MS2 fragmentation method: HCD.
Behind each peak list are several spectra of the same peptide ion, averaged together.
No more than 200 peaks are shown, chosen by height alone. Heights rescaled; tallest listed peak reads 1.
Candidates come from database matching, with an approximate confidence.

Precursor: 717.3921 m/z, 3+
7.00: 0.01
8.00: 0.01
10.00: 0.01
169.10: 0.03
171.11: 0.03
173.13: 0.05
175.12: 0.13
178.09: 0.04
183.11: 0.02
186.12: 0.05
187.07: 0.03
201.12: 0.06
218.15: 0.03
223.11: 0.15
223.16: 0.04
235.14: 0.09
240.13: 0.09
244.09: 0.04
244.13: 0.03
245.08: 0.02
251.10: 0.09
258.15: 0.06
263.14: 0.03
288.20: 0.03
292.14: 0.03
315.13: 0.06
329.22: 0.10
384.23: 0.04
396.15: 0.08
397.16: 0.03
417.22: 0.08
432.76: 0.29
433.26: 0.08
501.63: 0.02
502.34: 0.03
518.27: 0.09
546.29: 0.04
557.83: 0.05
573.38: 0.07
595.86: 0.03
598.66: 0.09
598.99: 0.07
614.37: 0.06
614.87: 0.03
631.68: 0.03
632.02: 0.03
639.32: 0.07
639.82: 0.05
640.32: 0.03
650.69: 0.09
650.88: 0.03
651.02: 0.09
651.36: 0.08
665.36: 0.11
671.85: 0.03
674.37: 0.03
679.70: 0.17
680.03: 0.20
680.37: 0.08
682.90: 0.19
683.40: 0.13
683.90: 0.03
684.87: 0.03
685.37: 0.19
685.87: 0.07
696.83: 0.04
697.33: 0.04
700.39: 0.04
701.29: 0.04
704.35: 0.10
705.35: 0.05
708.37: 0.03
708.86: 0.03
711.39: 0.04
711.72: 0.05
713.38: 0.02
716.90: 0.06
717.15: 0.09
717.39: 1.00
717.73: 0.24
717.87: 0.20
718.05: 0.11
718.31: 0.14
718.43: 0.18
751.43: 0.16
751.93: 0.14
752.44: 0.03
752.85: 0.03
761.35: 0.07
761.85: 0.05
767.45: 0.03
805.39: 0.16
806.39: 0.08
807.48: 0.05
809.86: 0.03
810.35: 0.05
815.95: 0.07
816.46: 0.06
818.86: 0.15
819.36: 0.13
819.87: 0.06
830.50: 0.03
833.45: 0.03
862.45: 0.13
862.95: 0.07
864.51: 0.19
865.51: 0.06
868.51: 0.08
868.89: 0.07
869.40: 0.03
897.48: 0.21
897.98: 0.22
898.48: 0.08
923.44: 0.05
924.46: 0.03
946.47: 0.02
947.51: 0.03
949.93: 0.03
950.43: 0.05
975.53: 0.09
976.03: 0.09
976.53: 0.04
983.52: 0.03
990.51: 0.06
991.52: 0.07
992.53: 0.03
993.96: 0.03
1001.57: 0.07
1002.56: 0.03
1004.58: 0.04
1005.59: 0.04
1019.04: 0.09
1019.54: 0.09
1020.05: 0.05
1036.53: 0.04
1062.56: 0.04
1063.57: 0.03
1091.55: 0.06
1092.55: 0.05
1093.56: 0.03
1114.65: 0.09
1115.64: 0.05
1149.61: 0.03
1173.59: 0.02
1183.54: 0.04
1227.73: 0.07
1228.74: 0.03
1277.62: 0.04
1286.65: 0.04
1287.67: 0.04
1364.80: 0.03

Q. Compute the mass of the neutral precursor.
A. Taking the proton mass 1.00728 off the m/z and then multiplying by 3 gives 2149.154 Da.

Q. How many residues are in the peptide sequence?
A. The peptide has 19 residues.

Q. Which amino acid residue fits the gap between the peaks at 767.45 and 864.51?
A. The match is proline (P): gap 97.06, residue mass 97.05.

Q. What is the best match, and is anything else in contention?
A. LSGVYEHHILHPHALLTRG (prob. 99%)

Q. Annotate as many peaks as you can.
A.
| m/z | ion |
|---|---|
| 717.39 | precursor^3 |
| 432.76 | y8^2 |
| 717.73 | precursor^3 iso1 |
| 897.98 | y15^2 iso1 |
| 897.48 | y15^2 |
| 680.03 | y18^3 iso1 |
| 864.51 | y8 |
| 682.90 | y12^2 |
| 679.70 | y18^3 |
| 751.43 | y13^2 |
| 751.93 | y13^2 iso1 |
| 683.40 | y12^2 iso1 |
| 240.13 | b3-H2O |
| 1114.65 | y10 |
| 975.53 | y17^2 |
| 1019.54 | y18^2 iso1 |
| 651.02 | y17^3 iso1 |
| 976.03 | y17^2 iso1 |
| 650.69 | y17^3 |
| 1019.04 | y18^2 |
| 433.26 | y8^2 iso1 |
| 898.48 | y15^2 iso2 |
| 651.36 | y17^3 iso2 |
| 680.37 | y18^3 iso2 |
| 815.95 | y14^2 |
| 1001.57 | y9 |
| 1227.73 | y11 |
| 258.15 | b3 |
| 865.51 | y8 iso1 |
| 614.37 | y11^2 |
| 201.12 | b2 |
| 816.46 | y14^2 iso1 |
| 173.13 | a2 |
| 923.44 | b8 |
| 1115.64 | y10 iso1 |
| 1020.05 | y18^2 iso2 |
| 711.72 | precursor-H2O^3 iso1 |
| 557.83 | y10^2 |
| 711.39 | precursor-H2O^3 |
| 976.53 | y17^2 iso2 |
| 384.23 | y7^2 |
| 1036.53 | b9 |
| 1287.67 | b11 iso1 |
| 1286.65 | b11 |
| 631.68 | y16^3 |
| 244.13 | SGV internal |
| 1149.61 | b10 |
| 614.87 | y11^2 iso1 |
| 632.02 | y16^3 iso1 |
| 767.45 | y7 |
| 924.46 | b8 iso1 |
| 1364.80 | y12 |
| 752.44 | y13^2 iso2 |
| 1228.74 | y11 iso1 |
| 1002.56 | y9 iso1 |
| 683.90 | y12^2 iso2 |
| 183.11 | b2-H2O |